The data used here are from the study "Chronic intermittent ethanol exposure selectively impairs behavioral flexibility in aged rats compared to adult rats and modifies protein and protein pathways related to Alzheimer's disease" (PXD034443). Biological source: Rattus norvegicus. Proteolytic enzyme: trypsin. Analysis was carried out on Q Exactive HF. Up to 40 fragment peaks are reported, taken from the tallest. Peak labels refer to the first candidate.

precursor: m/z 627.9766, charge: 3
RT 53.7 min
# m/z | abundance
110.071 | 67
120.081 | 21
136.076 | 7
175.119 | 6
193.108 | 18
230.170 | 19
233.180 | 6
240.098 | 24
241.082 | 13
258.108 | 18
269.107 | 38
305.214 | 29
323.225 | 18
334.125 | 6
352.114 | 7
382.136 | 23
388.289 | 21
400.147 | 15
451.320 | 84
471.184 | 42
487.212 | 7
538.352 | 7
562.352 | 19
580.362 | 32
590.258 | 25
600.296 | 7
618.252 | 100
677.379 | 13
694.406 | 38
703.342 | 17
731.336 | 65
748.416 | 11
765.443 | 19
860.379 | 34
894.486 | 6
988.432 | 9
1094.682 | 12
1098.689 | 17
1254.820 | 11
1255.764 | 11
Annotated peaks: 451.320 y1+ +K(tmtpro), 580.362 y2+ +E, 694.406 y3+ +N, 765.443 y4+ +A, 894.486 y5+ +E, 269.107 b2+ +HM, 400.147 b3+ +M, 471.184 b4+ +A, 618.252 b5+ +F, 731.336 b6+ +I, 860.379 b7+ +E, 988.432 b8+ +Q, 562.352 y2-H2O+, 677.379 y3-NH3+, 748.416 y4-NH3+, 382.136 b3-H2O+, 590.258 a5+, 703.342 a6+, 240.098 EQ-H2O internal, 258.108 EQ internal, 334.125 MMA internal, 110.071 Imm-H, 120.081 Imm-F, 305.214 intact tag
Interpretation: HMMAFIEQEANEK(tmtpro) (0.99)
Elemental formula: C75[13C]7H129N19[15N]2O25S2
Theoretical neutral mass: 1880.9085 Da
Mass error: -0.3 ppm
Explained intensity: 80%
Stretches of unproven order: H1-M2